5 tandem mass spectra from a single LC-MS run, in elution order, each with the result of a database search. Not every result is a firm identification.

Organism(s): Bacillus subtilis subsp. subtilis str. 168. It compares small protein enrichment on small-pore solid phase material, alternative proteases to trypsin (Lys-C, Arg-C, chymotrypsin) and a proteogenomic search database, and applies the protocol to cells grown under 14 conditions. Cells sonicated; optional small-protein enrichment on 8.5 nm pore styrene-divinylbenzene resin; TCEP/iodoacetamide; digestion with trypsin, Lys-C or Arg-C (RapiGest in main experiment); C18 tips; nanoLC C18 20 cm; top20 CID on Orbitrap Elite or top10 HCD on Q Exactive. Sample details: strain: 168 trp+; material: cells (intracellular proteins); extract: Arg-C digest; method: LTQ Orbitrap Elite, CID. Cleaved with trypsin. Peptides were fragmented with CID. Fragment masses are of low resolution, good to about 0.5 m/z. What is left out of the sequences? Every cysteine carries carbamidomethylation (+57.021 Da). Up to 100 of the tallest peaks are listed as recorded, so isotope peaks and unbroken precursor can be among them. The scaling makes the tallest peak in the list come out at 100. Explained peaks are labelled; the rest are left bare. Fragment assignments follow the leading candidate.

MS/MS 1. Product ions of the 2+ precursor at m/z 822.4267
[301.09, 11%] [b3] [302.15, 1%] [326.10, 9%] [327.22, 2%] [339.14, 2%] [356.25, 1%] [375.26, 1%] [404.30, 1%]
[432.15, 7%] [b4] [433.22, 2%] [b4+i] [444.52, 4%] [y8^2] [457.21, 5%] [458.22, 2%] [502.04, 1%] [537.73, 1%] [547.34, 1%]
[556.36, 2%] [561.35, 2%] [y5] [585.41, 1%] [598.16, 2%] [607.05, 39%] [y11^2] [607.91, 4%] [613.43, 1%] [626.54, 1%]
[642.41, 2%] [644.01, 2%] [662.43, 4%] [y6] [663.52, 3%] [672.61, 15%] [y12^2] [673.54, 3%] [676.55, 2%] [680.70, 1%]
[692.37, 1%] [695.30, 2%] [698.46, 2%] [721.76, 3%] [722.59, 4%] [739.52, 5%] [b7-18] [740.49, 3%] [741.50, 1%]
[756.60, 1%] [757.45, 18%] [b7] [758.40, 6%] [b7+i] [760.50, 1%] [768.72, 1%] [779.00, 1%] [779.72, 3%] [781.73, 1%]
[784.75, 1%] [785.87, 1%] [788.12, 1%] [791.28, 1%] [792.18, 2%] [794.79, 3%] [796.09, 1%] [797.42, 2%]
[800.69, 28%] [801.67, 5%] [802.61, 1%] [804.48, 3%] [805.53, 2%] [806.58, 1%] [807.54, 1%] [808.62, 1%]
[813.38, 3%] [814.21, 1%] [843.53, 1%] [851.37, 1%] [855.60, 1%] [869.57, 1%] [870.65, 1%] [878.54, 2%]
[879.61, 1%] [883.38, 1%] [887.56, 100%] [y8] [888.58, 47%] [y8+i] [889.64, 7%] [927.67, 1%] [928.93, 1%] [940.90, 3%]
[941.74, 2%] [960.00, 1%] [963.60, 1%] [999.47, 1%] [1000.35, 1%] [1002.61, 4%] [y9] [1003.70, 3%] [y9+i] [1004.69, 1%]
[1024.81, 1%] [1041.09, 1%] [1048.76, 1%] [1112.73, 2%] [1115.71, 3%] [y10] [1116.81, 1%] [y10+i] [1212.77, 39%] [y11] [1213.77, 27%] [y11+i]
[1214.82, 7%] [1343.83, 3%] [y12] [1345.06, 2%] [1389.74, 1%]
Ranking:
  SNVMPLDPKTGEVTR [99%]
PTMs: none
Formula: C69H118N20O24S
Precursor neutral mass: 1642.839 Da

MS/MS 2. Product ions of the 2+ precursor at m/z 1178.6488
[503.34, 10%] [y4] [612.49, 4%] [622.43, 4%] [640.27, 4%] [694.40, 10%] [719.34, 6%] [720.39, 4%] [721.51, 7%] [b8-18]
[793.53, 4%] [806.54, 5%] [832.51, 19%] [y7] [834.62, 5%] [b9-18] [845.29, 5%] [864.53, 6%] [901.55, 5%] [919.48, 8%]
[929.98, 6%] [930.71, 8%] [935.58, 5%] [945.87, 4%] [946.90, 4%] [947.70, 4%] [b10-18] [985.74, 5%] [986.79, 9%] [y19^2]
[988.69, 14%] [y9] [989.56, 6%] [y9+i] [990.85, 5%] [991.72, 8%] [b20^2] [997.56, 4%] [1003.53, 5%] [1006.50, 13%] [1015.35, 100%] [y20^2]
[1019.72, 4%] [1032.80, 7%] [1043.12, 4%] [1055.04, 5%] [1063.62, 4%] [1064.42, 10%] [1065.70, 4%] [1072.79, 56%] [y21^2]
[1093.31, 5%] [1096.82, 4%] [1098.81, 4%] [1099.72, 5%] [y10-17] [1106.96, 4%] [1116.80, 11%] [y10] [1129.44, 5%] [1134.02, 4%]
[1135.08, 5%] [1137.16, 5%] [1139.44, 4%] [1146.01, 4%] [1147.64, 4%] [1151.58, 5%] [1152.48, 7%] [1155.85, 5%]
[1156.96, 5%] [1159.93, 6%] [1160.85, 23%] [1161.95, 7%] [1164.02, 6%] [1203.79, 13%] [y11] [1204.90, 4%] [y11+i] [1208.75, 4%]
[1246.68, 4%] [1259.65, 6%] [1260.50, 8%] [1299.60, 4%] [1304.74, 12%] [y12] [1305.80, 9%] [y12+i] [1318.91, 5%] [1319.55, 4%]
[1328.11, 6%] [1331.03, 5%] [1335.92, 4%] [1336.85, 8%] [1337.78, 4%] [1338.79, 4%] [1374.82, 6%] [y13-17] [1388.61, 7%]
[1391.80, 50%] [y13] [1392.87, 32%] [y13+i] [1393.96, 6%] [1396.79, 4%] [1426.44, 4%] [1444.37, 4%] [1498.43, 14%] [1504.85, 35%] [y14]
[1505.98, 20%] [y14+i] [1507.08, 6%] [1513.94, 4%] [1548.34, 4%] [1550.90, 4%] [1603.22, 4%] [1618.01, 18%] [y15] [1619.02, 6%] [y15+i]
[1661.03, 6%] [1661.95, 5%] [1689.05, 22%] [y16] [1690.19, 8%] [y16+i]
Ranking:
  VLN(+0.98)GLGIAIISTSQGVLTDKEAR [60%]
  VLNGLGIAIISTSQGVLTDKEAR as its M+1 isotope [35%]
Precursor neutral mass: 2355.283 Da

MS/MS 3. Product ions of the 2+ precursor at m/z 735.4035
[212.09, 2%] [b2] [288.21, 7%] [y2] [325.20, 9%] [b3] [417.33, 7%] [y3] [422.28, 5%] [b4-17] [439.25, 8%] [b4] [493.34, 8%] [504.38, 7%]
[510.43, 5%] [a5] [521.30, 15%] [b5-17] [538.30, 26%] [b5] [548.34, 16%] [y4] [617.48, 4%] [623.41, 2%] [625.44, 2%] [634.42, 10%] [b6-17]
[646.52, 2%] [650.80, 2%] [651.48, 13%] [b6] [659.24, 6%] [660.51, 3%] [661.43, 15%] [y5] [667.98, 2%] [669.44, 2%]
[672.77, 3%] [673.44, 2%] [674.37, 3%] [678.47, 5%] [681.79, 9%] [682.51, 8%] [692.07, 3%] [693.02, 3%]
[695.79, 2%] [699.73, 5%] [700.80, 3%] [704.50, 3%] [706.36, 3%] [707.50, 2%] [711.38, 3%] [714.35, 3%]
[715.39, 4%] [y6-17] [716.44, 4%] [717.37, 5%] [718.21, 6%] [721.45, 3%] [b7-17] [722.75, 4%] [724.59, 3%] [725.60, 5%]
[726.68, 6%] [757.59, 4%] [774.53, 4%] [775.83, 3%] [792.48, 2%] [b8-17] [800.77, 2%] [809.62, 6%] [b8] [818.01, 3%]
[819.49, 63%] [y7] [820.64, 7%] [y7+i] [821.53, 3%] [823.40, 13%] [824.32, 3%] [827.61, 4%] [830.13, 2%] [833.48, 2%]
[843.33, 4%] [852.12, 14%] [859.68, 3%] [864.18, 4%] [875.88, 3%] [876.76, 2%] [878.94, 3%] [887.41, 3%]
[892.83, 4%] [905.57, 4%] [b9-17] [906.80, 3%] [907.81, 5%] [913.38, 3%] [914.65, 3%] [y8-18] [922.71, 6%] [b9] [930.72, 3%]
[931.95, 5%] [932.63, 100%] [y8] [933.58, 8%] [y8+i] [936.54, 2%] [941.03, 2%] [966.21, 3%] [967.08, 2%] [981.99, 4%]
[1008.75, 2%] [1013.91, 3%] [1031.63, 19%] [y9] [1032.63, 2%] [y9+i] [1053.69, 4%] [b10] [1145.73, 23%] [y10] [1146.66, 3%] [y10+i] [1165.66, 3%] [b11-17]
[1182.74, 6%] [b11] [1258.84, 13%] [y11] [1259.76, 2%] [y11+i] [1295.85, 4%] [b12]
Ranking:
  PNLNVISALMEIR [98%]
PTMs: none
Formula: C64H112N18O19S
Precursor neutral mass: 1468.792 Da

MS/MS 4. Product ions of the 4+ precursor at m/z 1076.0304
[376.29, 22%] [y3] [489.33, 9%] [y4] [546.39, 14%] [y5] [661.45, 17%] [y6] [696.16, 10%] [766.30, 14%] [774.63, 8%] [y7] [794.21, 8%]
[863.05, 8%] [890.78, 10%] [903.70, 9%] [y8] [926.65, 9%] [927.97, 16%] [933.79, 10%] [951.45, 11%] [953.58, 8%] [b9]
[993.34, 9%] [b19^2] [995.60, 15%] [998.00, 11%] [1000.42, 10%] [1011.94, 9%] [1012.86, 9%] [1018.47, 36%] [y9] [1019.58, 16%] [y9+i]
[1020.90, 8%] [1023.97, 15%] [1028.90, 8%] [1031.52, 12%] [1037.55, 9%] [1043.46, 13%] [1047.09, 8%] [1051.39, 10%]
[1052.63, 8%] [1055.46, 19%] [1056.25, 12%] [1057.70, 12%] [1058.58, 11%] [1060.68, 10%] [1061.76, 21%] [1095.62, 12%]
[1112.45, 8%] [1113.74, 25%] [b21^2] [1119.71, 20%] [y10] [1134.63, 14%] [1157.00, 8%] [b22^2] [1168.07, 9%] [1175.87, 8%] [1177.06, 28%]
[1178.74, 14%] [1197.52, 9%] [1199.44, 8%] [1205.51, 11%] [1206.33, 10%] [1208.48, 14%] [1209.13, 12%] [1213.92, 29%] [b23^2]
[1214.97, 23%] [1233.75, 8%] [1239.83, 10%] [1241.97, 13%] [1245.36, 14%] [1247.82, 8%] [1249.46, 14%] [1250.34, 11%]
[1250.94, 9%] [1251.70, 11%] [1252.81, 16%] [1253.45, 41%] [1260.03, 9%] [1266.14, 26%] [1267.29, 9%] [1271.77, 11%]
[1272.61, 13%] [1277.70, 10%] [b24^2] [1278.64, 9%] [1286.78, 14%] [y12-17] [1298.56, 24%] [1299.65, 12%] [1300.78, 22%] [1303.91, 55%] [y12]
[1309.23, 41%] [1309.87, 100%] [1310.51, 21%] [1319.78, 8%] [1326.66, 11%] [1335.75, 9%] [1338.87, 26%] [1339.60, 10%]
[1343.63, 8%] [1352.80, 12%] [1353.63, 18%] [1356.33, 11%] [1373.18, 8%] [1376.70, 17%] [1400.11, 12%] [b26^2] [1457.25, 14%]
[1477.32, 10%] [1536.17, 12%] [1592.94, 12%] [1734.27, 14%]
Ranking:
  VRELVVQ(+0.98)AGNTGTQDKATDLQSIQDEISALTDEIDGISNR [55%]
  VRELVVQAGN(+0.98)TGTQDKATDLQSIQDEISALTDEIDGISNR [20%]
  VRELVVQAGNTGTQ(+0.98)DKATDLQSIQDEISALTDEIDGISNR [5%]
Precursor neutral mass: 4300.092 Da

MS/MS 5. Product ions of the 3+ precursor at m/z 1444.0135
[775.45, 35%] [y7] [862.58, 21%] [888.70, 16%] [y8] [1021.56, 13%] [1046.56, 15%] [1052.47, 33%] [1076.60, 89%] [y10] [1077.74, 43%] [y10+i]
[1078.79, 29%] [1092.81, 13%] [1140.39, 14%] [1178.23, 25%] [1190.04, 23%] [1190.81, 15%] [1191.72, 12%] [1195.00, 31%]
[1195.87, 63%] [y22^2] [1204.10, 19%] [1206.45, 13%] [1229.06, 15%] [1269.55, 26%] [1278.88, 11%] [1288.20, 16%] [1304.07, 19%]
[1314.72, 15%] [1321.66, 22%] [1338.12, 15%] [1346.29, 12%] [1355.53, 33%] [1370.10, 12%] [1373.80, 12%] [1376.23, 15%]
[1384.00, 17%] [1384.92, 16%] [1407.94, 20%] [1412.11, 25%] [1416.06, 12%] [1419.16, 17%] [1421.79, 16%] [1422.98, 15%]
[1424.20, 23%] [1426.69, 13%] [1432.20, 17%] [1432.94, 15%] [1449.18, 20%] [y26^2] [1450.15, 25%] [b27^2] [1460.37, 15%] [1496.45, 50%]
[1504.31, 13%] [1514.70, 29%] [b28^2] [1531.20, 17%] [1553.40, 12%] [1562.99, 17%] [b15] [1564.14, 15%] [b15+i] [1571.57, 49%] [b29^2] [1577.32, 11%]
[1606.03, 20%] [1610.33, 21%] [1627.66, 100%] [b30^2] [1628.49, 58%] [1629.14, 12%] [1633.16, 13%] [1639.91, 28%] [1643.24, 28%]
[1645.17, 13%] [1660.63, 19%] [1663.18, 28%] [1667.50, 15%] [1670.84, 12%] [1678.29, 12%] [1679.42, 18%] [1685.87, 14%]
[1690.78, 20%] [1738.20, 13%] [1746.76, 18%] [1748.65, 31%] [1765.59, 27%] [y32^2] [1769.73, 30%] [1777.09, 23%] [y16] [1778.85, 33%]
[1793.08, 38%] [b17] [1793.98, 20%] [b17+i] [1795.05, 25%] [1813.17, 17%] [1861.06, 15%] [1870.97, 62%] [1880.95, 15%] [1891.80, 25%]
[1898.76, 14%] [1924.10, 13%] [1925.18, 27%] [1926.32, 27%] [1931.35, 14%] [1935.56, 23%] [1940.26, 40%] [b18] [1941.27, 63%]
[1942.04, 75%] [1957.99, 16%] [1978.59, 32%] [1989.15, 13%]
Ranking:
  TTDVTGIIHLPEGVEMVM(+15.99)PGDN(+0.98)TEMN(+0.98)VELISTIAIEEGTR [60%]
  TTDVTGIIHLPEGVEMVMPGDN(+0.98)TEM(+15.99)N(+0.98)VELISTIAIEEGTR [5%]
  TTDVTGIIHLPEGVEM(+15.99)VMPGDN(+0.98)TEMN(+0.98)VELISTIAIEEGTR [5%]
Precursor neutral mass: 4329.019 Da